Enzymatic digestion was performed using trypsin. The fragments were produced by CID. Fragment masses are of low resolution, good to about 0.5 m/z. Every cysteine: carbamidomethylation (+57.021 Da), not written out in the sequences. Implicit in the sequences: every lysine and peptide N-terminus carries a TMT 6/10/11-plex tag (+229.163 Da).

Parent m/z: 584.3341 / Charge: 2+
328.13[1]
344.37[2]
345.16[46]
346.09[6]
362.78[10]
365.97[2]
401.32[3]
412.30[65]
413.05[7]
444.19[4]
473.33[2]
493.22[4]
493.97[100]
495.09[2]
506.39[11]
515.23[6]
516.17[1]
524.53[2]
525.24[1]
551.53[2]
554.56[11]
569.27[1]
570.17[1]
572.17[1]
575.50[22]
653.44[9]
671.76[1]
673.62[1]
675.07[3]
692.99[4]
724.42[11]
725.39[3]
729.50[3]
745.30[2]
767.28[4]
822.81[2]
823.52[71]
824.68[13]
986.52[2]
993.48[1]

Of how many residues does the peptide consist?
The peptide is 8 residues long.

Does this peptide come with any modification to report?
No, there is none to report.

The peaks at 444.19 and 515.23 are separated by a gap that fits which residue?
With a residue mass of 71.04, alanine (A) matches the gap of 71.04.

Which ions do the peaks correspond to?
823.52 b6+ | 345.16 y2+ | 575.50 parent-H2O++ | 824.68 b6+ isotope | 724.42 b5+ | 653.44 b4+ | 515.23 y4+ | 444.19 y3+ | 725.39 b5+ isotope | 516.17 y4+ isotope

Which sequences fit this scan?
#1 NPLVAVYY (near certain, 99%)

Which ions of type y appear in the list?
y2, y3 and y4.

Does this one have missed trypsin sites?
No site was missed.

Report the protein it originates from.
E3 ubiquitin-protein ligase CHIP (STUB1, Q9UNE7), residues 56 to 63.